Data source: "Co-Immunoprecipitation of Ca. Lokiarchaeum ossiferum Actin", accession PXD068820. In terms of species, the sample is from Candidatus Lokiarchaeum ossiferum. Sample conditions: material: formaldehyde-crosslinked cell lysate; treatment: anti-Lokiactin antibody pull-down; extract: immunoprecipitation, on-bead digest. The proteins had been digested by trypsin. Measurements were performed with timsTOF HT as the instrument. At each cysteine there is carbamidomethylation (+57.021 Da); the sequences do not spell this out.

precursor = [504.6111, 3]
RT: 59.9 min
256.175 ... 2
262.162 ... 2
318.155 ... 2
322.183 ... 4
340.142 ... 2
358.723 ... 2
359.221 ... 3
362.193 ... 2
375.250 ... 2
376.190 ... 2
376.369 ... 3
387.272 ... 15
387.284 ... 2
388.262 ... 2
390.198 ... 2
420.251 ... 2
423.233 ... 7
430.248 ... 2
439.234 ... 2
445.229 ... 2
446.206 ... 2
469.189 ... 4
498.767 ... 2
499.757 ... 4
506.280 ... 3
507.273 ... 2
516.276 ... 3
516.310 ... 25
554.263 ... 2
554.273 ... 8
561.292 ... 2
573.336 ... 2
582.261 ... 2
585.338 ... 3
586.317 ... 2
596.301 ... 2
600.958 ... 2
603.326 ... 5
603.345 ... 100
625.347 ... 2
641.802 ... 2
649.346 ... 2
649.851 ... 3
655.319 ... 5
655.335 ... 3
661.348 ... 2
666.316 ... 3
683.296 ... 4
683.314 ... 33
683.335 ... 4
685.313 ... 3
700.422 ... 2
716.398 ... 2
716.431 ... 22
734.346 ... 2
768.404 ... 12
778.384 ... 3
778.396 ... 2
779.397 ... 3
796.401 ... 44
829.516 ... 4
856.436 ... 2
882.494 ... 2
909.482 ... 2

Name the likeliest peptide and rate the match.
TIHAMELISELVR (high)

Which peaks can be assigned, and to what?
| m/z | ion |
|---|---|
| 256.18 | y2-H2O |
| 340.14 | internal HAM |
| 358.72 | y6^2+ |
| 387.27 | y3 |
| 423.23 | b4 |
| 469.19 | internal HAME |
| 498.77 | b9^2+ |
| 516.31 | y4 |
| 554.27 | b5 |
| 585.34 | y5-H2O |
| 586.32 | y5-NH3 |
| 603.35 | y5 |
| 649.35 | y11^2+ |
| 649.85 | y11^2+ M+1 |
| 655.32 | a6 |
| 683.31 | b6 |
| 716.43 | y6 |
| 768.40 | a7 |
| 778.40 | b7-H2O |
| 796.40 | b7 |
| 829.52 | y7 |
| 909.48 | b8 |

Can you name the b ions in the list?
b4, b5, b6, b7, b8 and b9.

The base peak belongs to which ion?
The peak at m/z 603.345 is the ion y5, which here means the last 5 residues (SELVR), charge 1+.

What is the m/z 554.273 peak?
m/z: 554.273 | Ion: b5 | Description: the first 5 residues (TIHAM), charge 1+